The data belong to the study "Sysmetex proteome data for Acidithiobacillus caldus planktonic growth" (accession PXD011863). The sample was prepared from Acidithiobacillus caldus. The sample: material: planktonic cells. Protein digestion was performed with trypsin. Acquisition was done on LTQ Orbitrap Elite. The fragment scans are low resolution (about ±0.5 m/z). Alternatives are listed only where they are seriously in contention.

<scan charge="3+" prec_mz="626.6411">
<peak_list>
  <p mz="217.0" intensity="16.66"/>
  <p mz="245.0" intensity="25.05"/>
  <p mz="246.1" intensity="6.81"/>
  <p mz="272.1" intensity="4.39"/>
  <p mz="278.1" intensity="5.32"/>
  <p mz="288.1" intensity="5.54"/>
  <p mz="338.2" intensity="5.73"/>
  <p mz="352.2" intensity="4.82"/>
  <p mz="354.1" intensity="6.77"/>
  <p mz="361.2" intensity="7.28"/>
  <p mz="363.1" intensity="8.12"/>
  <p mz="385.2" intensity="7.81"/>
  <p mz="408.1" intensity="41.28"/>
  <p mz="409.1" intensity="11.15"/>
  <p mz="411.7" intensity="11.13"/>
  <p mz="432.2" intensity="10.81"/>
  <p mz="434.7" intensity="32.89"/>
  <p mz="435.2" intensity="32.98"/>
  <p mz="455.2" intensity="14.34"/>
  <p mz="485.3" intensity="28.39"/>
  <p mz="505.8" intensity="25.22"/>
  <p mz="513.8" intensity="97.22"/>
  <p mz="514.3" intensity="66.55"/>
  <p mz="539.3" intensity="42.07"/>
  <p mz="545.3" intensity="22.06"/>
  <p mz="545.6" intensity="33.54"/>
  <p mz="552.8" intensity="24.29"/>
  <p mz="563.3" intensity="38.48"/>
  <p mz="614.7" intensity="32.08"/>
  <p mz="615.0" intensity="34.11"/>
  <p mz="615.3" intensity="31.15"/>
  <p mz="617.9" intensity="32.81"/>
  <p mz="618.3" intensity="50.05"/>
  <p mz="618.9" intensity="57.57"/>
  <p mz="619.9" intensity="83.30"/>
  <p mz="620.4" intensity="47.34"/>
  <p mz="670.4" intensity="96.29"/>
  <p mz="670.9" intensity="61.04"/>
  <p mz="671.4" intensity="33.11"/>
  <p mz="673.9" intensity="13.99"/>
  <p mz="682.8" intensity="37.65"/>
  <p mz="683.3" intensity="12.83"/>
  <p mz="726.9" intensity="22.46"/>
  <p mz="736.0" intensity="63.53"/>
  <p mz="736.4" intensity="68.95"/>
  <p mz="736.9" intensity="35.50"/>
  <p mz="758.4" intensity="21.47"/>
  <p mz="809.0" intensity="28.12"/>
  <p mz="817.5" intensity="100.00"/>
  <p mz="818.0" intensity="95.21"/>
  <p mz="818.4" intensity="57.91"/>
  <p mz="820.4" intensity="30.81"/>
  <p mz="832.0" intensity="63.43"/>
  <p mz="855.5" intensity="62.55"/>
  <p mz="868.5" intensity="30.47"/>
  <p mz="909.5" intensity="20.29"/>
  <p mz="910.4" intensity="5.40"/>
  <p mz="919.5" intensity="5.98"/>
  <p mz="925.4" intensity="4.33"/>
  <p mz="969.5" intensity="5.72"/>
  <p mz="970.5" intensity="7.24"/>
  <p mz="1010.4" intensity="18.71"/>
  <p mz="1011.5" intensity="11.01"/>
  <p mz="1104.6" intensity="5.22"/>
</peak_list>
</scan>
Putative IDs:
- DEYMTLRTPEGAPLER (confident, 99%)
Mods: none; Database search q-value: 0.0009; Precursor neutral mass: 1876.901 Da
Ion assignments:
  217.0 a2
  245.0 b2
  408.1 b3
  409.1 b3 13C
  435.2 y8++
  455.2 b7++
  485.3 y9++
  505.8 b8++
  514.3 y4
  539.3 b4
  545.3 b9-H2O++ or y14+++
  563.3 y10++
  618.9 b10++
  619.9 y11++
  670.4 y12++
  673.9 b12-H2O++
  682.8 b12++
  726.9 y13-H2O++
  736.0 y13++
  817.5 y14++
  868.5 y8
  909.5 b7
  910.4 b7 13C
  969.5 y9
  1010.4 b8
  1011.5 b8 13C